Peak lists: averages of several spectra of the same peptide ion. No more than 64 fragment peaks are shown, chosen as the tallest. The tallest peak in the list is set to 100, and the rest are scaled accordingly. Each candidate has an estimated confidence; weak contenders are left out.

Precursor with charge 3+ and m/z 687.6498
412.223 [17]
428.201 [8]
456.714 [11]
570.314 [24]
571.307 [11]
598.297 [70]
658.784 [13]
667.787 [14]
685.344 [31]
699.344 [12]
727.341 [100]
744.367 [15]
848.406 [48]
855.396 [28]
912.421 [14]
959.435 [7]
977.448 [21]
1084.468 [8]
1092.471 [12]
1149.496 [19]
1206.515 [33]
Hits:
- RPASWEQGGDEYDYLFK (high, 99%)
Cleavages seen: 10 of 16
What each peak is: 570.314 y4; 685.344 y5; 848.406 y6; 977.448 y7; 1092.471 y8; 1149.496 y9; 1206.515 y10; 667.787 y11++; 412.223 b4; 598.297 b5; 727.341 b6; 855.396 b7; 428.201 b7++; 912.421 b8; 456.714 b8++; 1084.468 b10; 959.435 y7-H2O; 658.784 y11-H2O++; 699.344 a6; 571.307 y4 13C

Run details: Species sampled: Zea mays. The experiment used CID for fragmentation.